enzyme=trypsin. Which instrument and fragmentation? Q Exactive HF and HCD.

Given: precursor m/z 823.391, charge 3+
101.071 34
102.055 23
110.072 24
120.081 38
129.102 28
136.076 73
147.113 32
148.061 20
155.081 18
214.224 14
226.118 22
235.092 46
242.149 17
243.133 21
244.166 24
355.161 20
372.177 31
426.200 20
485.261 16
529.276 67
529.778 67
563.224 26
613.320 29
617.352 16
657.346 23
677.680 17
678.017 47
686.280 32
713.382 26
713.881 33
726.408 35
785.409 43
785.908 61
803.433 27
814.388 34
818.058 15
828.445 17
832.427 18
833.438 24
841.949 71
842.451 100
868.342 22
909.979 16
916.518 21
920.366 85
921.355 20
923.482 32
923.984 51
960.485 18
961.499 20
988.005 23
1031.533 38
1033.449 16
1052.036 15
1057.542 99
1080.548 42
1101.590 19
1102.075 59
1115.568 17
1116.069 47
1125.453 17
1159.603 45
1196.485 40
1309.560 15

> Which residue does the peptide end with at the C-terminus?
Lysine, K.

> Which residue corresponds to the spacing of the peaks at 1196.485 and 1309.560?
Gap 113.075: leucine or isoleucine (L/I), residue mass 113.084.

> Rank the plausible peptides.
NCFRMTDQEAIQDLWQWRK (prob. 0.99)

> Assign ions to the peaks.
imm(Q) = 101.071, imm(E) = 102.055, imm(F) = 120.081, y1-H2O = 129.102, y1 = 147.113, b9++ = 563.224, y4 = 617.352, y5 = 803.433, b7 = 868.342, y6 = 916.518, y7 = 1031.533, b9 = 1125.453, y8 = 1159.603, b10 = 1196.485, b11 = 1309.560

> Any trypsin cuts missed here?
2, on the C-terminal side of R4 and R18.

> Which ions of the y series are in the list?
y1, y4, y5, y6, y7 and y8.

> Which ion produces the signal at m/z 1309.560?
m/z 1309.560 is labelled b11, which refers to the first 11 residues (NCFRMTDQEAI), charge 1+.